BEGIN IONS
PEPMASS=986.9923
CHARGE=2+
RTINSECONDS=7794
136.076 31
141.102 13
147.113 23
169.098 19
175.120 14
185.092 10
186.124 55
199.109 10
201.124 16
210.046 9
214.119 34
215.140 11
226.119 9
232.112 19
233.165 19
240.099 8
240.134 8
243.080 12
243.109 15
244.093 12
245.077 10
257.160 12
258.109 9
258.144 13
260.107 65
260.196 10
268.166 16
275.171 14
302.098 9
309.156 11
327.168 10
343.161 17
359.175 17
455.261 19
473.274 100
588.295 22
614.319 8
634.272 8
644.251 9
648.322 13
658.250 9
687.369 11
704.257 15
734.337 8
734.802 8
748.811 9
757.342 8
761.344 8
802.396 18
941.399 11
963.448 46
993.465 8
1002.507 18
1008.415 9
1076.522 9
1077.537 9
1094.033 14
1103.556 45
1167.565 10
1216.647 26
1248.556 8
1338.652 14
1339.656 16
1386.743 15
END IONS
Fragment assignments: 147.113 is y1 +K | 275.171 is y2 +Q | 473.274 is y4 +PT | 588.295 is y5 +D | 687.369 is y6 +V | 802.396 is y7 +D | 1002.507 is y9 +SL | 1103.556 is y10 +T | 1216.647 is y11 +I | 1386.743 is y13 +GL | 214.119 is b2 +NV | 343.161 is b3 +E | 644.251 is b6 +DEG | 757.342 is b7 +L | 257.160 is y2-H2O | 258.144 is y2-NH3 | 455.261 is y4-H2O | 186.124 is a2 | 199.109 is int PT | 201.124 is int SL | 215.140 is int IT | 245.077 is int ED | 302.098 is int DEG | 309.156 is int PTQ-H2O | 327.168 is int PTQ
Assignment: NVEDEGLITSLDVDPTQK
Posterior probability: 0.99
Calculated mass: 1971.9637 Da; Precursor mass error: +3.2 ppm; Intensity explained: 49%; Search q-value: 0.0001; Protein match: ABC transporter domain-containing protein (wht-5, Q19585); Location: 16-33; Stretches of unproven order: N1-V2, D4-E5, S10-L11, P15-T16

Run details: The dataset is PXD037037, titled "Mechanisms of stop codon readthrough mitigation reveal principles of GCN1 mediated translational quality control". Species listed for the study: Caenorhabditis elegans and Homo sapiens. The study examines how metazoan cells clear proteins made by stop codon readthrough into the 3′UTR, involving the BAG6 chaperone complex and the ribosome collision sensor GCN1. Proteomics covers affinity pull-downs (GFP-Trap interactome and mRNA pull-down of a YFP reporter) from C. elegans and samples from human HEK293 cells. The protein sample was treated with trypsin for digestion. Acquisition details: instrument Q Exactive HF, fragmentation HCD.